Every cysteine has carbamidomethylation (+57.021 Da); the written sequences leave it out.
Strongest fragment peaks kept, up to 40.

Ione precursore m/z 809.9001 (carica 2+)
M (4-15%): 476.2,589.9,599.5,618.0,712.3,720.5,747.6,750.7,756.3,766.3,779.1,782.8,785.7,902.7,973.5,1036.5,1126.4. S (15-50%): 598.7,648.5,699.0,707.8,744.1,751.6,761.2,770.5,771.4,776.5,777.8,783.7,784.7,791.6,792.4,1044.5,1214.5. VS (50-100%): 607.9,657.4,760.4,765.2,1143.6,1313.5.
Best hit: NNGTTEVKEAVAVTDA
Probability correct: 0.90
Elemental formula: C66H111N19O28
Calculated monoisotopic mass: 1617.7846 Da
Error: +0.7 ppm
Explained intensity: 42%
Bond coverage: 6 of 15
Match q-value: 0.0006
From protein: (thale cress) hypothetical protein (At1g56580, A0A178WAJ6)
Protein's organism: Arabidopsis thaliana
Neutral mass: 1617.786 Da
Fragment assignments: 476.2 [y5] | 607.9 [b12(2+) or y12-H2O(2+)] | 657.4 [b13(2+)] | 765.2 [b15(2+)] | 973.5 [b9] | 1044.5 [b10] | 1126.4 [b11-NH3] | 1143.6 [b11] | 1214.5 [b12] | 1313.5 [b13]

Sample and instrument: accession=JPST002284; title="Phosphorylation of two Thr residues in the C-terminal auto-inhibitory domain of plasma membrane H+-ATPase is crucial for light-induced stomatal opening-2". Species: Arabidopsis thaliana. Experimental condition: material: guard cell protoplasts; extract: phosphopeptide enrichment (HAMMOC titania). Enzyme: trypsin. Data were collected on LTQ Orbitrap. MS2 resolution: low (0.5 m/z tolerance).